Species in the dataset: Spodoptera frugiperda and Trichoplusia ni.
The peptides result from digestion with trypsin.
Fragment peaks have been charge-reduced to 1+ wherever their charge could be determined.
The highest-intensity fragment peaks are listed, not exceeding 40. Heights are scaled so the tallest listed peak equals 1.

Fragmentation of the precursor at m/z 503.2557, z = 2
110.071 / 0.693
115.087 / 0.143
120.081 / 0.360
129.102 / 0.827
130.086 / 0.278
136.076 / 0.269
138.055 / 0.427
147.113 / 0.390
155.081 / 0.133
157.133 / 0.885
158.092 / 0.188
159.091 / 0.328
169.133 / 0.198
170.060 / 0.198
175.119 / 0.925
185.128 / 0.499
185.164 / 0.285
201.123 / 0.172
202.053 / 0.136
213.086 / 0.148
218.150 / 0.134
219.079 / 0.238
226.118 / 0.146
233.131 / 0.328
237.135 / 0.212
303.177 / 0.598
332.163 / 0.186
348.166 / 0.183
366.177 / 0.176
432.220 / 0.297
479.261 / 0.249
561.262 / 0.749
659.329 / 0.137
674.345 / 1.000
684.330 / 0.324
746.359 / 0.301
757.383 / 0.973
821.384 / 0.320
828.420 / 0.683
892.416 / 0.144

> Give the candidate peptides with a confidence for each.
LAM(+15.99)IEEQR
Posterior probability: 99%
Alternatives: nothing close

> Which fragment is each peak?
y5 674.345
y6-CH4SO 757.383
y1 175.119
a2 157.133
y4 561.262
y7-CH4SO 828.420
y2 303.177
b2 185.128
y6 821.384
y3 432.220
y1-NH3 158.092
b3 332.163
y7 892.416

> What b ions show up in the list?
b2 and b3.

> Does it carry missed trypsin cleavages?
There are none.

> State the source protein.
SFRICE_015078 (SFRICE_015078, A0A2H1WWR1, Spodoptera frugiperda), residues 1041 to 1048; the same sequence is also encoded elsewhere (other genes: 2).